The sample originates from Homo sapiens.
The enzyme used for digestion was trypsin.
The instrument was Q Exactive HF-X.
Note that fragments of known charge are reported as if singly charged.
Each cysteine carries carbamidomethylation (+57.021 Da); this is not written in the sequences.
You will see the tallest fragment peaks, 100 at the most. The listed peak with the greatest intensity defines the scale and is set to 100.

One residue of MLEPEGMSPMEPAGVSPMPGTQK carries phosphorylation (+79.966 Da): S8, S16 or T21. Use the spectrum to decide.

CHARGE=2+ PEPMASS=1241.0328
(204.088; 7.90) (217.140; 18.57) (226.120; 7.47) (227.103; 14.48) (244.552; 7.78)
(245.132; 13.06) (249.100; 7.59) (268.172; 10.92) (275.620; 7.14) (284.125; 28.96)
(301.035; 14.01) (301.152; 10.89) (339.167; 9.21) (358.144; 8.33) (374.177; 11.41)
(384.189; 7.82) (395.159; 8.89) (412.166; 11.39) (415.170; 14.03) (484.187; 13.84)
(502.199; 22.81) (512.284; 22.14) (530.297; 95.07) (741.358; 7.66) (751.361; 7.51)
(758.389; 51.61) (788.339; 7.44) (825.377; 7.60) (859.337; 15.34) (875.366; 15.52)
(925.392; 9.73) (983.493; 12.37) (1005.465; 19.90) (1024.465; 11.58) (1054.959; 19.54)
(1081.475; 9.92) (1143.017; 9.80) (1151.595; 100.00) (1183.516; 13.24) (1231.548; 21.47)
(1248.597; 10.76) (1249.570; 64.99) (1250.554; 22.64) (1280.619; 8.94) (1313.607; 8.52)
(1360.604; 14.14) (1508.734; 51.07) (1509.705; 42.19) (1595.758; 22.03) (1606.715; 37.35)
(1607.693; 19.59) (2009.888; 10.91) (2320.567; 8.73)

y(5) at 530.297 and y(7) at 758.389 will fit S16 but will not fit T21. On the basis of b(8) at 875.366, y(12) at 1249.570 and y(15) at 1606.715, the site that fits is S16, not S8. The site is S16, and the peptide is written MLEPEGMSPMEPAGVS(ph)PMPGTQK.

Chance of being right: 99%
Identified fragments:
217.140  a(2)
226.120  int PAG
227.103  int EP
245.132  b(2)
284.125  int PEG
358.144  int PME
374.177  b(3)
384.189  int PGTQ
415.170  int PEGM
502.199  int PEGMS
512.284  y(5)-H2O
530.297  y(5)
741.358  y(7)-NH3
758.389  y(7)
788.339  b(7)
875.366  b(8)
925.392  y(8)
983.493  y(10)-H3PO4
1005.465  y(20)-H3PO4++
1024.465  y(9)
1081.475  y(10)
1151.595  y(12)-H3PO4
1231.548  y(12)-H2O
1249.570  y(12)
1280.619  y(13)-H3PO4
1360.604  y(13)-H2O
1508.734  y(15)-H3PO4
1595.758  y(16)-H3PO4
1606.715  y(15)